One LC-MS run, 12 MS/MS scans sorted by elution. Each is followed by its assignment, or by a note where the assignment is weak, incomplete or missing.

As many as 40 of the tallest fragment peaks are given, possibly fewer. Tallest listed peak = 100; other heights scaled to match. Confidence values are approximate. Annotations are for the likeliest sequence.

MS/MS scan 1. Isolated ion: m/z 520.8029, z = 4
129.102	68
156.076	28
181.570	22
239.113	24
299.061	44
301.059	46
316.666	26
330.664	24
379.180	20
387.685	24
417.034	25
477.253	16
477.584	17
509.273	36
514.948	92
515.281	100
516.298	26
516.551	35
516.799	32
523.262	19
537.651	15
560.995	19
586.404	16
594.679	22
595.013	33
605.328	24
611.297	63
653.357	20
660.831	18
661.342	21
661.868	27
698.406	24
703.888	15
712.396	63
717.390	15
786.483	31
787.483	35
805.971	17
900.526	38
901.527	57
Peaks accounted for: [(156.076, "y1 +H"), (698.406, "y11(2+)"), (560.995, "y14(3+) +ATL"), (594.679, "y15(3+) +T"), (605.328, "b11-18(2+)"), (516.298, "parent-18(4+)"), (516.551, "parent-17(4+)"), (516.799, "parent-17(4+) iso1"), (595.013, "y15(3+) iso1")]
Leading candidate: QAVTATLEEKRKEKAKIH
Confidence: tentative, 55%

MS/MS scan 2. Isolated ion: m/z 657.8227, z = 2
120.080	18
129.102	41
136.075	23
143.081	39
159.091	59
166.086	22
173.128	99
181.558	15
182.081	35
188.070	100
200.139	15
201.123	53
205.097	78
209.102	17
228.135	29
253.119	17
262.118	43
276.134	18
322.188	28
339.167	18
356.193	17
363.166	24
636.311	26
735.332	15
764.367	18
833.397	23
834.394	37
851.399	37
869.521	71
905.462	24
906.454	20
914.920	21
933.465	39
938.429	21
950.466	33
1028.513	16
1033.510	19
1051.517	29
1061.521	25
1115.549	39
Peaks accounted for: [(182.081, "y1 +Y"), (253.119, "y2 +A"), (735.332, "b6"), (834.394, "b7 +V"), (933.465, "b8 +V"), (1061.521, "b9 +Q"), (363.166, "y3-18"), (950.466, "y8-17"), (205.097, "a2"), (136.075, "immonium Y")]
Leading candidate: TMNRMTVVQAY as its M+1 isotope
Confidence: confident, 99%
Mods: none
Elemental formula: C55H92N16O17S2
Order not shown by the fragments: T1-T6

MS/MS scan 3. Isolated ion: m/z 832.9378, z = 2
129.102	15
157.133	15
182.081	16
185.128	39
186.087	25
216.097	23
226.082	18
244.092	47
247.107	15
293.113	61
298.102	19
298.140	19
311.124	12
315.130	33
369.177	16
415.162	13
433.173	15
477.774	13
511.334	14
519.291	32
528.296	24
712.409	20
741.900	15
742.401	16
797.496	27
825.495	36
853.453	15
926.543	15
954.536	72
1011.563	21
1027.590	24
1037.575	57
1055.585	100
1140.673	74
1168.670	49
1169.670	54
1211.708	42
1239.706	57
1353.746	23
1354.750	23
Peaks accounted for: [(182.081, "y1 +Y"), (311.124, "y2 +E"), (185.128, "b2 +IA"), (511.334, "b5 +VAR"), (712.409, "b8 +SGG"), (825.495, "b9 +I"), (954.536, "b10 +E"), (477.774, "b10(2+)"), (1055.585, "b11 +T"), (528.296, "b11(2+)"), (1168.670, "b12 +I"), (1239.706, "b13 +A"), (1353.746, "b14 +N"), (741.900, "b15(2+) +E"), (293.113, "y2-18"), (1037.575, "b11-18"), (519.291, "b11-18(2+)"), (157.133, "a2"), (797.496, "a9"), (926.543, "a10"), (1027.590, "a11"), (1140.673, "a12"), (1211.708, "a13"), (186.087, "internal-AN"), (216.097, "internal-NE-28"), (226.082, "internal-NE-18"), (244.092, "internal-NE"), (315.130, "internal-ANE"), (742.401, "b15(2+) iso1"), (1169.670, "b12 iso1"), (1354.750, "b14 iso1")]
Leading candidate: IAVARSGGIETIANEY as its M+1 isotope
Confidence: confident, 99%
Mods: none
Elemental formula: C72H118N20O25
Order not shown by the fragments: I1-A2, V3-R5, S6-G8

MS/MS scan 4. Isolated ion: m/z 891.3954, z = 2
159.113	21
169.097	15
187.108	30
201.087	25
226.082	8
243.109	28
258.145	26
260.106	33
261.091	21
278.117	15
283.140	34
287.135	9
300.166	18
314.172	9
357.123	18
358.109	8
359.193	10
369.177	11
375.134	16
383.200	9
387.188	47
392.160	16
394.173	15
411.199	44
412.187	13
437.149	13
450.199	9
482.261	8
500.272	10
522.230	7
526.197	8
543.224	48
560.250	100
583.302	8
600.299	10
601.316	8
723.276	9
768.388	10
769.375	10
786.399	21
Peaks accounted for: [(278.117, "y2 +QM"), (392.160, "y3 +N"), (560.250, "y5 +PA"), (187.108, "b2 +SV"), (258.145, "b3 +A"), (387.188, "b4 +E"), (500.272, "b5 +I"), (601.316, "b6 +T"), (786.399, "b8 +NA"), (260.106, "y2-18"), (261.091, "y2-17"), (375.134, "y3-17"), (543.224, "y5-17"), (169.097, "b2-18"), (369.177, "b4-18"), (482.261, "b5-18"), (768.388, "b8-18"), (769.375, "b8-17"), (159.113, "a2"), (359.193, "a4"), (201.087, "internal-AE"), (243.109, "internal-NQ"), (283.140, "internal-PAN"), (287.135, "internal-TNA"), (314.172, "internal-AEI"), (411.199, "internal-PANQ"), (437.149, "internal-C[+57.0215]FE")]
Leading candidate: SVAEITNAC[+57.0215]FEPANQM
Confidence: confident, 99%
Mods: carbamidomethylation on C9
Elemental formula: C74H116N20O27S2
Order not shown by the fragments: S1-V2, N7-A8, C9-E11, P12-A13, Q15-M16

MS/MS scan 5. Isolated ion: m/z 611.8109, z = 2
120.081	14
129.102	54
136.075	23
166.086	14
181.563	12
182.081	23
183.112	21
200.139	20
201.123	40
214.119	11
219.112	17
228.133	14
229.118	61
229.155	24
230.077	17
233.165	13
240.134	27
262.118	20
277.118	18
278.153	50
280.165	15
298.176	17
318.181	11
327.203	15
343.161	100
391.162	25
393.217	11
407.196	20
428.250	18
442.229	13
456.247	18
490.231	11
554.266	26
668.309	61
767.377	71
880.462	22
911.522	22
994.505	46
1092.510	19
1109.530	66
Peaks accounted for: [(278.153, "y2 +KM"), (407.196, "y3 +E"), (554.266, "y4 +F"), (668.309, "y5 +N"), (767.377, "y6 +V"), (880.462, "y7 +L"), (994.505, "y8 +N"), (1109.530, "y9 +D"), (229.118, "b2 +ID"), (343.161, "b3 +N"), (456.247, "b4 +L"), (1092.510, "y9-17"), (201.123, "a2"), (428.250, "a4"), (200.139, "internal-NL-28"), (214.119, "internal-VN"), (228.133, "internal-NL"), (230.077, "internal-DN"), (262.118, "internal-NF"), (277.118, "internal-FE"), (327.203, "internal-NLV"), (391.162, "internal-NFE"), (442.229, "internal-DNLV"), (490.231, "internal-VNFE"), (120.081, "immonium F")]
Leading candidate: IDNLVNFEKM
Confidence: confident, 99%
Mods: none
Elemental formula: C54H87N13O17S
Order not shown by the fragments: K9-M10

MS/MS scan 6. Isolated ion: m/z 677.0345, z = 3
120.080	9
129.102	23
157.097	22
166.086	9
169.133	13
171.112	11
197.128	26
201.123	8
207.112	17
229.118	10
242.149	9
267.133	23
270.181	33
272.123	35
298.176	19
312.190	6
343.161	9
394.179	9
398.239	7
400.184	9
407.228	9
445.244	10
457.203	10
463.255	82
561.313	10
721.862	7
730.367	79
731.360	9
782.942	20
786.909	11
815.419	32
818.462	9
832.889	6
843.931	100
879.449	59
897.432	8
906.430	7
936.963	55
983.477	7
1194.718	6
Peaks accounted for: [(166.086, "y1 +F"), (394.179, "y3 +PM"), (242.149, "b2 +LQ"), (1194.718, "b12"), (782.942, "b16(2+)"), (818.462, "b17(2+) +A"), (120.080, "immonium F")]
Leading candidate: LQGGAKRVIISAPSADAPMF
Confidence: fairly confident, 90%
Mods: none
Elemental formula: C90H149N25O26S
Order not shown by the fragments: L1-Q2, G3-A12, P13-D16, P18-M19

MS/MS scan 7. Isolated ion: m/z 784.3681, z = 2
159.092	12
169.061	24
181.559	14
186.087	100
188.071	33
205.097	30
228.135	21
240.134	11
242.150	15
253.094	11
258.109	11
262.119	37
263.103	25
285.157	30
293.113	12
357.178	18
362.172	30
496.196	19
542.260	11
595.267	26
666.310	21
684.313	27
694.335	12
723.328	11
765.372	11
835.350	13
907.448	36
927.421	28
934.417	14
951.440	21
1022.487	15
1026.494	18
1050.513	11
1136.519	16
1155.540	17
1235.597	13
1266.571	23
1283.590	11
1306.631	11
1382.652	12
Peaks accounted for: [(205.097, "y1 +W"), (262.119, "y2 +G"), (684.313, "y6"), (927.421, "y8 +GW"), (1026.494, "y9 +V"), (1155.540, "y10 +E"), (1283.590, "y11 +Q"), (1382.652, "y12 +V"), (186.087, "b2 +GQ"), (285.157, "b3 +V"), (542.260, "b5 +QE"), (1136.519, "b10"), (1235.597, "b11 +V"), (1306.631, "b12 +A"), (666.310, "y6-18"), (1266.571, "y11-17"), (169.061, "b2-17"), (228.135, "internal-QV"), (253.094, "internal-HD"), (258.109, "internal-QE"), (357.178, "internal-VQE"), (496.196, "internal-GWHD"), (159.092, "immonium W")]
Leading candidate: GQVQEVGWHDVAGW
Confidence: confident, 99%
Mods: none
Elemental formula: C71H98N20O21
Order not shown by the fragments: G1-Q2, G7-W8, H9-D10

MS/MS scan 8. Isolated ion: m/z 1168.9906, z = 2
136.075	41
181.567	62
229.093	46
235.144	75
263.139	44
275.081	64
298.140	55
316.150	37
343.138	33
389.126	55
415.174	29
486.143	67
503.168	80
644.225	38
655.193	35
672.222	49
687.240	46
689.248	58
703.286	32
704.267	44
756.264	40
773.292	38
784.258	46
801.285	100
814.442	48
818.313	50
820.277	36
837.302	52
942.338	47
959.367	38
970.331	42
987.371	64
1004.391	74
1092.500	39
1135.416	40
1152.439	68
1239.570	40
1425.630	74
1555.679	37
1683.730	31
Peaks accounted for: [(1092.500, "y10"), (1239.570, "y11 +F"), (1425.630, "y13 +GE"), (1683.730, "y15 +EE"), (263.139, "b2 +YV"), (235.144, "a2"), (136.075, "immonium Y")]
Leading candidate: YVGEGM[+15.9949]EEGEFSEAREDMAAL as its M+1 isotope
Confidence: fairly confident, 90%
Mods: oxidation on M6
Elemental formula: C97H146N24O39S2
Order not shown by the fragments: Y1-V2, G3-M6, G9-E10, S12-L21

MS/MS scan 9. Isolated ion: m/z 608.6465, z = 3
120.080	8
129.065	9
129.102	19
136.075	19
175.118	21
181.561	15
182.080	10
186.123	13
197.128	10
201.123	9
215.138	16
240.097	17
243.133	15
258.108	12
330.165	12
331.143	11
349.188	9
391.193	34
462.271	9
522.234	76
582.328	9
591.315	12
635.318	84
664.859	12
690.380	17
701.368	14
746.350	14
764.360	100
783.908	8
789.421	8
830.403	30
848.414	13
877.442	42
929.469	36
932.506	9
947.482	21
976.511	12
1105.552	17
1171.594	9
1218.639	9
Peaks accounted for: [(175.118, "y1 +R"), (391.193, "y3 +TD"), (522.234, "y4 +M"), (635.318, "y5 +I"), (764.360, "y6 +E"), (877.442, "y7 +I"), (976.511, "y8 +V"), (1105.552, "y9 +E"), (1218.639, "y10 +I"), (783.908, "y13(2+) +YGK"), (258.108, "b2 +EQ"), (848.414, "b7"), (947.482, "b8 +V"), (746.350, "y6-18"), (664.859, "y11-18(2+)"), (240.097, "b2-18"), (830.403, "b7-18"), (929.469, "b8-18"), (1171.594, "b10-18"), (186.123, "internal-GK"), (215.138, "internal-IE-28"), (243.133, "internal-IE"), (349.188, "internal-YGK"), (462.271, "internal-YGKI"), (136.075, "immonium Y")]
Leading candidate: EQYGKIEVIEIMTDR
Confidence: confident, 99%
Mods: none
Elemental formula: C79H130N20O27S
Order not shown by the fragments: E1-Q2, Y3-K5, T13-D14

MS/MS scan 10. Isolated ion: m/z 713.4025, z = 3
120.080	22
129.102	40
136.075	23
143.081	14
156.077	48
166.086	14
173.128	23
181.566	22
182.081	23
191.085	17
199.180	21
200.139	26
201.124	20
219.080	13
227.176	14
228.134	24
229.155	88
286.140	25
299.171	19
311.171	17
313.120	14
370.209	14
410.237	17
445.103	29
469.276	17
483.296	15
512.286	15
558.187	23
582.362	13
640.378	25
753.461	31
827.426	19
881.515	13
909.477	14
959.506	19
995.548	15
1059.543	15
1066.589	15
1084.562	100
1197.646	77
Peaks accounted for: [(959.506, "y10"), (640.378, "b6"), (881.515, "b9 +ALG"), (995.548, "b10 +N"), (1066.589, "b11 +A")]
Leading candidate: LGRVVDALGNAIDGKGPIGSKT
Confidence: tentative, 60%

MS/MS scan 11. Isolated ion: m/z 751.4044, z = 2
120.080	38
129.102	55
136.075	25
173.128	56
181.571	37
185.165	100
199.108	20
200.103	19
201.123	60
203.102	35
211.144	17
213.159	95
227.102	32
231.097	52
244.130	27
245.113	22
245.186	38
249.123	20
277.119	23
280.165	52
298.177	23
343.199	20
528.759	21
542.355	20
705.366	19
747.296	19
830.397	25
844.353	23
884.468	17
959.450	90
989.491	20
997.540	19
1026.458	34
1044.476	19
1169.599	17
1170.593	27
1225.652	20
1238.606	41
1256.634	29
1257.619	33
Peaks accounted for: [(245.186, "y2 +IL"), (542.355, "y5 +PLS"), (213.159, "b2 +LV"), (830.397, "b7"), (959.450, "b8 +E"), (528.759, "b9(2+) +P"), (1169.599, "b10 +L"), (1256.634, "b11 +S"), (1238.606, "b11-18"), (185.165, "a2"), (280.165, "internal-PLS-18"), (298.177, "internal-PLS"), (343.199, "internal-VDK"), (1170.593, "b10 iso1")]
Leading candidate: LVVDKC[+57.0215]DEPLSIL as its M+1 isotope
Confidence: confident, 99%
Mods: carbamidomethylation on C6
Elemental formula: C66H113N15O22S
Order not shown by the fragments: L1-V2, V3-D7

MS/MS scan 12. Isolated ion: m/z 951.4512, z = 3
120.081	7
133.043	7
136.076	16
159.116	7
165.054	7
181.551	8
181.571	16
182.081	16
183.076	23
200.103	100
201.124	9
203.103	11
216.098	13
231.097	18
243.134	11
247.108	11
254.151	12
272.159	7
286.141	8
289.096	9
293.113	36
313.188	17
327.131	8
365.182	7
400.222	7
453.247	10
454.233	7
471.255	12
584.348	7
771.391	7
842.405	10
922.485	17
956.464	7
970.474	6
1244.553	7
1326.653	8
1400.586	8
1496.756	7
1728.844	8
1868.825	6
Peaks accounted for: [(182.081, "y1 +Y"), (1400.586, "y11"), (200.103, "b2 +AQ"), (313.188, "b3 +I"), (400.222, "b4 +S"), (471.255, "b5 +A"), (584.348, "b6 +L"), (970.474, "b9 +EEQ"), (293.113, "y2-18"), (183.076, "b2-17"), (453.247, "b5-18"), (454.233, "b5-17"), (201.124, "internal-IS"), (203.103, "internal-ET-28"), (216.098, "internal-NT"), (231.097, "internal-ET"), (243.134, "internal-LE"), (254.151, "internal-ISA-18"), (272.159, "internal-ISA"), (289.096, "internal-C[+57.0215]Q"), (133.043, "immonium C(cam)"), (136.076, "immonium Y")]
Leading candidate: AQISALEEQLQQIRAETEC[+57.0215]QNTEY
Confidence: fairly confident, 90%
Mods: carbamidomethylation on C19
Elemental formula: C118H190N34O46S
Order not shown by the fragments: A1-Q2, E7-Q9, L10-I13, R14-E23

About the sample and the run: The sample was prepared from Homo sapiens. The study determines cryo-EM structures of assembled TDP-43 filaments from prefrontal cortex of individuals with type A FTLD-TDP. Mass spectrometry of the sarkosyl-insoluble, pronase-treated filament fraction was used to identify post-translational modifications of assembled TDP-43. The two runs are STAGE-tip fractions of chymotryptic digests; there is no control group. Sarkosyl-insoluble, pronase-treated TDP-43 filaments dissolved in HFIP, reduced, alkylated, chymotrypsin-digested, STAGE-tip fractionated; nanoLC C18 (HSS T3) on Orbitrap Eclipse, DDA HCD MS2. The proteins had been digested by chymotrypsin. Mass spectrometer Orbitrap Eclipse, fragmentation HCD.